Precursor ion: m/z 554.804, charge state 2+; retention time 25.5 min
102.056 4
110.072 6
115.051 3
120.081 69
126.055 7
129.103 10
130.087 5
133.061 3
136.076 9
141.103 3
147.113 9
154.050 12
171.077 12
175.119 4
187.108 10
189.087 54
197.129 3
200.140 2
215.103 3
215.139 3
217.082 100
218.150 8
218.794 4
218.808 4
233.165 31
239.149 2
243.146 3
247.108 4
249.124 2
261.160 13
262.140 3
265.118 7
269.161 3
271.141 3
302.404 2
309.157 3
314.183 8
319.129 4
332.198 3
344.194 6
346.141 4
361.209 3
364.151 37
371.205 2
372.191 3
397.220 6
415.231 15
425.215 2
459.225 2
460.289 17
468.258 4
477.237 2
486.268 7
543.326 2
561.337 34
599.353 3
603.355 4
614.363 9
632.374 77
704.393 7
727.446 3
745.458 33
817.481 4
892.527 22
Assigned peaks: 147.11 = y1 +K, 218.15 = y2 +A, 460.29 = y3 +K[GG], 561.34 = y4 +T, 632.37 = y5 +A, 745.46 = y6 +L, 892.53 = y7 +F, 217.08 = b2 +SE, 364.15 = b3 +F, 477.24 = b4 +L, 129.10 = y1-H2O, 130.09 = y1-NH3, 200.14 = y2-H2O, 543.33 = y4-H2O, 614.36 = y5-H2O, 727.45 = y6-H2O, 346.14 = b3-H2O, 459.23 = b4-H2O, 189.09 = a2, 233.17 = int. FL-CO, 261.16 = int. FL, 314.18 = int. K[GG]A, 332.20 = int. FLA, 344.19 = int. TK[GG], 397.22 = int. ATK[GG]-H2O, 415.23 = int. ATK[GG], 486.27 = int. ATK[GG]A, 102.06 = imm. E, 120.08 = imm. F
Best match: SEFLATK[GG]AK - 99%
Modifications: a diglycine remnant of ubiquitin on K7; Molecular formula: C49H81N13O16; Theoretical neutral mass: 1107.5924 Da; Explained intensity: 79%; Bonds covered: 7 of 8; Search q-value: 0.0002; Protein match: Protein mono-ADP-ribosyltransferase PARP9 (PARP9, Q8IXQ6); Organism: Homo sapiens; Neutral mass: 1107.593 Da

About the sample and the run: The sample material stems from Homo sapiens. Lysis in SDC buffer, reduction/alkylation, trypsin/LysC digestion; basic reversed-phase fractionation into 96 fractions concatenated into pools; K-ε-GG antibody diGly enrichment; nanoLC (50 cm C18) on Q Exactive HF-X, DDA Top12 HCD for library. Experimental condition: strain: U2OS; material: cells; treatment: MG132 (proteasome inhibitor); dose: 10 µM; time: 4 h; medium: DMEM with 10% fetal bovine serum; extract: diGly (K-ε-GG) antibody enrichment; fraction: pool P1. Digested with trypsin. Fragmentation mode: HCD.